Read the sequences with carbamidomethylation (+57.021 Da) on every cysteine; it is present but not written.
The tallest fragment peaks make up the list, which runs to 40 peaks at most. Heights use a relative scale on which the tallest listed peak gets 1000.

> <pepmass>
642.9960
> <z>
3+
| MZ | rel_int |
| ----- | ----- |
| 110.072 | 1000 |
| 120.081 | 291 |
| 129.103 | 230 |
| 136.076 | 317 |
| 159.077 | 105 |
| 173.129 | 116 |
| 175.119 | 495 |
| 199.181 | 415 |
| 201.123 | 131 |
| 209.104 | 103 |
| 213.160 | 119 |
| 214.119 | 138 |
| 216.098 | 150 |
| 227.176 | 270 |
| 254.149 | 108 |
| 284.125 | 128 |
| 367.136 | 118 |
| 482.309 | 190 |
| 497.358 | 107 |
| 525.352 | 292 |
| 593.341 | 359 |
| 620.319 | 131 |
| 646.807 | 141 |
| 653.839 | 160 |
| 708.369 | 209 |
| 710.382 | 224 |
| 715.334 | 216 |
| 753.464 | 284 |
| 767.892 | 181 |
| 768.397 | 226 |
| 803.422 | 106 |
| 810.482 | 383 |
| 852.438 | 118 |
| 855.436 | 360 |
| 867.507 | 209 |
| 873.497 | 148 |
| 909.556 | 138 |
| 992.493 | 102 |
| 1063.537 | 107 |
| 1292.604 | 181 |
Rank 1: ILASIHGGDAHFDFSAIR, 0.99
Explained intensity: 54%
Cleavages seen: 9 of 17
Taxon: Neurospora crassa
Measured neutral mass: 1925.966 Da
Residues the ladder does not order: A3-I5, G7-D9, F14-I17
Fragment ions: 175.119 (y1), 593.341 (y5), 708.369 (y6), 855.436 (y7), 992.493 (y8), 1063.537 (y9), 1292.604 (y12), 646.807 (y12^2), 715.334 (y13^2), 227.176 (b2), 199.181 (a2), 159.077 (internal-AS), 173.129 (internal-SI-28), 201.123 (internal-SI), 209.104 (internal-AH), 367.136 (internal-HGGD), 110.072 (Imm-H), 120.081 (Imm-F)

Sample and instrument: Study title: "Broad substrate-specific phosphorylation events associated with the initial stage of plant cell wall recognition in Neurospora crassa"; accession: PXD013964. Organism: Neurospora crassa. Cleaved with trypsin. Spectra were acquired on Q Exactive.